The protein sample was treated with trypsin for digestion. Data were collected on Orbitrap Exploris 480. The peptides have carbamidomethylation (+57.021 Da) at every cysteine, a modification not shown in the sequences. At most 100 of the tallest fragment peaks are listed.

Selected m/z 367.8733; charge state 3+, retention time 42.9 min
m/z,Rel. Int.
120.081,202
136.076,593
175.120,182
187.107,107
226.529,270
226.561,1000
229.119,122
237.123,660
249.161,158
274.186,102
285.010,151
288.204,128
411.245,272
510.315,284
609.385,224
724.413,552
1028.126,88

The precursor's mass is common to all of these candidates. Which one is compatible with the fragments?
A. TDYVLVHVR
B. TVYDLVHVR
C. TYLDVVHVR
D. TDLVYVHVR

C, TYLDVVHVR.

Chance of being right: 99%
Identified fragments:
imm(Y)	136.076
y1+	175.120
internal-LD	229.119
a2+	237.123
y2+	274.186
y3+	411.245
y4+	510.315
y5+	609.385
y6+	724.413